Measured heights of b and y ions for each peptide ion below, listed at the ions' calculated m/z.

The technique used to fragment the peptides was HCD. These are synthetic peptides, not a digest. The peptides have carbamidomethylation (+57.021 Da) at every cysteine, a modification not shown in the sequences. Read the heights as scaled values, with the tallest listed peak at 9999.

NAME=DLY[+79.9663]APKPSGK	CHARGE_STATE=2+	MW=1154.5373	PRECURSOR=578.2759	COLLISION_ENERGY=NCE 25
m/z & RA & label \\
147.113 & 200 & y1 \\
204.134 & 300 & y2 \\
229.118 & 3401 & b2 \\
291.166 & 200 & y3 \\
342.706 & 100 & y7^2 \\
388.219 & 5097 & y4 \\
464.220 & 8197 & y8^2 \\
472.148 & 5898 & b3 \\
516.314 & 600 & y5 \\
520.762 & 2400 & y9^2 \\
543.185 & 3701 & b4 \\
613.367 & 7597 & y6 \\
640.238 & 200 & b5 \\
684.404 & 5898 & y7 \\
768.333 & 600 & b6 \\
865.386 & 100 & b7 \\
927.434 & 9999 & y8 \\
1009.439 & 100 & b9 \\

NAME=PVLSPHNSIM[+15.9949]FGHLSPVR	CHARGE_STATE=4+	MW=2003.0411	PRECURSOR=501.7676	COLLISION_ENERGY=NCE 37
m/z & RA & label \\
175.119 & 5000 & y1 \\
197.128 & 5097 & b2 \\
316.182 & 800 & b6^2 \\
354.711 & 3798 & y6^2 \\
371.240 & 3999 & y3 \\
383.222 & 700 & y7^2 \\
397.245 & 1100 & b4 \\
416.719 & 700 & b8^2 \\
458.272 & 9999 & y4 \\
494.297 & 500 & b5 \\
504.258 & 3601 & y13^3 \\
536.609 & 1999 & y14^3 \\
571.356 & 9999 & y5 \\
687.353 & 1999 & y12^2 \\
708.415 & 3401 & y6 \\
755.883 & 800 & y13^2 \\
765.437 & 3798 & y7 \\
912.505 & 3501 & y8 \\
1059.540 & 1000 & y9 \\

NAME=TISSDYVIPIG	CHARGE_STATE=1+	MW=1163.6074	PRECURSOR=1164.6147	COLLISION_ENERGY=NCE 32
m/z & RA & label \\
189.123 & 600 & y2 \\
215.139 & 5000 & b2 \\
286.176 & 9999 & y3 \\
302.171 & 1800 & b3 \\
399.260 & 5200 & y4 \\
504.230 & 6401 & b5 \\
667.293 & 6601 & b6 \\
766.362 & 8398 & b7 \\
879.446 & 1600 & b8 \\

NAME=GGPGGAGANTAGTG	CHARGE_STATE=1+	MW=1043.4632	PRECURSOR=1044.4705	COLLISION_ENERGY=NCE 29
m/z & RA & label \\
212.103 & 600 & b3 \\
269.124 & 900 & b4 \\
305.146 & 300 & y4 \\
326.146 & 1300 & b5 \\
397.183 & 5698 & b6 \\
406.193 & 600 & y5 \\
454.204 & 2500 & b7 \\
520.236 & 1400 & y6 \\
525.242 & 7699 & b8 \\
591.273 & 900 & y7 \\
639.284 & 3200 & b9 \\
648.295 & 1899 & y8 \\
719.332 & 1300 & y9 \\
740.332 & 4499 & b10 \\
811.369 & 5297 & b11 \\
833.375 & 1500 & y11 \\
868.391 & 1800 & b12 \\
930.428 & 9999 & y12 \\
969.438 & 2099 & b13 \\
987.449 & 700 & y13 \\

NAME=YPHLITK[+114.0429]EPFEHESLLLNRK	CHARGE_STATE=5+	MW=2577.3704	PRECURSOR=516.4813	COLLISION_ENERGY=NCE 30
m/z & RA & label \\
147.113 & 600 & y1 \\
261.123 & 1300 & b2 \\
265.674 & 1000 & y4^2 \\
303.214 & 300 & y2 \\
322.216 & 1100 & y5^2 \\
370.552 & 400 & y9^3 \\
398.182 & 1500 & b3 \\
417.257 & 3899 & y3 \\
422.274 & 500 & y7^2 \\
484.272 & 1000 & b7^2 \\
486.795 & 900 & y8^2 \\
494.940 & 7499 & y12^3 \\
511.266 & 1800 & b4 \\
530.341 & 6601 & y4 \\
548.793 & 500 & b8^2 \\
555.325 & 2500 & y9^2 \\
618.667 & 500 & y14^3 \\
619.846 & 1899 & y10^2 \\
624.350 & 1500 & b5 \\
643.425 & 2800 & y5 \\
652.350 & 1999 & y15^3 \\
690.044 & 600 & y16^3 \\
693.380 & 2700 & y11^2 \\
725.398 & 800 & b6 \\
727.739 & 200 & y17^3 \\
741.907 & 9999 & y12^2 \\
756.509 & 700 & y6 \\
806.428 & 1700 & y13^2 \\
843.541 & 1400 & y7 \\
911.942 & 400 & b14^2 \\
972.584 & 800 & y8 \\
978.021 & 300 & y15^2 \\

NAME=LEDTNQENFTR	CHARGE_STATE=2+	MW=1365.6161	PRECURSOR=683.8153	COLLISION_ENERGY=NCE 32
m/z & RA & label \\
175.119 & 1600 & y1 \\
243.134 & 4399 & b2 \\
276.167 & 1999 & y2 \\
358.161 & 1700 & b3 \\
423.235 & 1800 & y3 \\
459.209 & 600 & b4 \\
505.239 & 100 & y8^2 \\
537.278 & 3601 & y4 \\
573.251 & 300 & b5 \\
666.321 & 5097 & y5 \\
701.310 & 200 & b6 \\
794.379 & 3899 & y6 \\
908.422 & 4699 & y7 \\
1009.470 & 3999 & y8 \\
1091.464 & 100 & b9 \\
1124.497 & 9999 & y9 \\
1253.539 & 2099 & y10 \\

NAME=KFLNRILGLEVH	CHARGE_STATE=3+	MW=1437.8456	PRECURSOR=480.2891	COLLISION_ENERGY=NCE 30
m/z & RA & label \\
156.077 & 8500 & y1 \\
255.145 & 2800 & y2 \\
276.171 & 300 & b2 \\
330.203 & 300 & b5^2 \\
384.188 & 500 & y3 \\
386.745 & 200 & b6^2 \\
443.287 & 400 & b7^2 \\
468.785 & 200 & y8^2 \\
471.798 & 300 & b8^2 \\
497.272 & 100 & y4 \\
525.806 & 900 & y9^2 \\
528.340 & 600 & b9^2 \\
554.293 & 1000 & y5 \\
582.348 & 5800 & y10^2 \\
592.861 & 2600 & b10^2 \\
642.395 & 1200 & b11^2 \\
655.883 & 9999 & y11^2 \\
667.377 & 400 & y6 \\
1184.715 & 300 & b10 \\

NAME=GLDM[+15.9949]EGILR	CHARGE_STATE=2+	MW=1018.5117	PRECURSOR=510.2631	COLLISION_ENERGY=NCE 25
m/z & RA & label \\
171.113 & 3501 & b2 \\
175.119 & 1800 & y1 \\
286.140 & 1899 & b3 \\
288.203 & 2500 & y2 \\
367.697 & 1000 & y6^2 \\
401.287 & 700 & y3 \\
425.210 & 7597 & y7^2 \\
433.175 & 800 & b4 \\
458.309 & 4699 & y4 \\
481.752 & 1400 & y8^2 \\
562.218 & 800 & b5 \\
587.351 & 4599 & y5 \\
619.239 & 200 & b6 \\
732.323 & 500 & b7 \\
734.387 & 2800 & y6 \\
845.407 & 400 & b8 \\
849.413 & 9999 & y7 \\

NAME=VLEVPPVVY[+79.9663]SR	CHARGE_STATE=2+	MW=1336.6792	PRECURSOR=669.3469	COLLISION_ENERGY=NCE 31
m/z & RA & label \\
175.119 & 400 & y1 \\
213.160 & 3100 & b2 \\
342.202 & 4299 & b3 \\
400.689 & 900 & y6^2 \\
441.271 & 400 & b4 \\
449.215 & 6601 & y7^2 \\
505.181 & 200 & y3 \\
604.249 & 300 & y4 \\
703.317 & 300 & y5 \\
800.370 & 1500 & y6 \\
897.423 & 9999 & y7 \\
996.491 & 600 & y8 \\
1125.534 & 200 & y9 \\

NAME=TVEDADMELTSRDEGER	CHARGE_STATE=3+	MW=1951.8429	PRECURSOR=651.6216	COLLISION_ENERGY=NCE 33
m/z & RA & label \\
175.119 & 1200 & y1 \\
201.123 & 2500 & b2 \\
330.166 & 100 & b3 \\
361.183 & 600 & y3 \\
475.220 & 300 & y8^2 \\
490.226 & 1200 & y4 \\
531.762 & 700 & y9^2 \\
596.284 & 600 & y10^2 \\
605.253 & 200 & y5 \\
661.804 & 2700 & y11^2 \\
719.317 & 1200 & y12^2 \\
754.836 & 2700 & y13^2 \\
812.349 & 2900 & y14^2 \\
876.871 & 9999 & y15^2 \\
926.405 & 400 & y16^2 \\

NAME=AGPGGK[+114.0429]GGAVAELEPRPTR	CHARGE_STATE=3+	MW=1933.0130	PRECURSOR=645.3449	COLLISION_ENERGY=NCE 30
m/z & RA & label \\
129.066 & 400 & b2 \\
175.119 & 1600 & y1 \\
226.119 & 400 & b3 \\
283.140 & 400 & b4 \\
313.690 & 5200 & y5^2 \\
434.754 & 1200 & y7^2 \\
534.793 & 400 & y9^2 \\
582.299 & 1200 & b6 \\
584.328 & 400 & y10^2 \\
626.373 & 1999 & y5 \\
648.357 & 800 & y12^2 \\
676.868 & 9999 & y13^2 \\
797.937 & 3601 & y14^2 \\
826.447 & 6000 & y15^2 \\
854.958 & 7201 & y16^2 \\
866.448 & 400 & b10 \\
903.484 & 1600 & y17^2 \\
997.543 & 800 & y8 \\